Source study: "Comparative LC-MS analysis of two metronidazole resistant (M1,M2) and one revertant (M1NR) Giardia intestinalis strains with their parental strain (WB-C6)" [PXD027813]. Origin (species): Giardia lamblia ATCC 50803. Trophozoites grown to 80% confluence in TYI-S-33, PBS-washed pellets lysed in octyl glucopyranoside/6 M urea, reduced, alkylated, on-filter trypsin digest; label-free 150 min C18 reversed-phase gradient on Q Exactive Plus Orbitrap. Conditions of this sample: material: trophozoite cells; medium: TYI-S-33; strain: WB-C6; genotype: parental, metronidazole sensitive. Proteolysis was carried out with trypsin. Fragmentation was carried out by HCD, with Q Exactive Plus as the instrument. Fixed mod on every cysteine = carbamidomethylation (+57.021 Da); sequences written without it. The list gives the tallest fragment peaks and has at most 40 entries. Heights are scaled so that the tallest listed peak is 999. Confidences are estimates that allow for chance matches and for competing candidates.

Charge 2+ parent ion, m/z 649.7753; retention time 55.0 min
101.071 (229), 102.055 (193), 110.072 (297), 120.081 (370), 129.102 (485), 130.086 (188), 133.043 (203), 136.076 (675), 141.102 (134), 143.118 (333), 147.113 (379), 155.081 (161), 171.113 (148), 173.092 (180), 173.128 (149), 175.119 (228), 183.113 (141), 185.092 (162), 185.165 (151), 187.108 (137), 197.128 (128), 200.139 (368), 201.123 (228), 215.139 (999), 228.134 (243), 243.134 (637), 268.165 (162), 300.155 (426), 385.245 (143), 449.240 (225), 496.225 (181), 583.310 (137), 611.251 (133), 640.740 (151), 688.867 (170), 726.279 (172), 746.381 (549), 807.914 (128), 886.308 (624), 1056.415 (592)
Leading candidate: LEGICDDSMMK, 0.99
Modifications: only the fixed ones
Formula: C51H87N13O20S3
Calculated mass: 1297.5352 Da
Intensity explained: 46%
Bond coverage: 7 of 10
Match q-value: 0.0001
Protein match: Ribokinase (GL50803_0015297, A8B6Y7)
Fragment annotation: 102.055 -> immonium E, 129.102 -> y1-H2O, 130.086 -> y1-NH3, 133.043 -> immonium C(cam), 147.113 -> y1, 215.139 -> a2, 243.134 -> b2, 300.155 -> b3, 496.225 -> y4, 611.251 -> y5, 726.279 -> y6, 886.308 -> y7, 1056.415 -> y9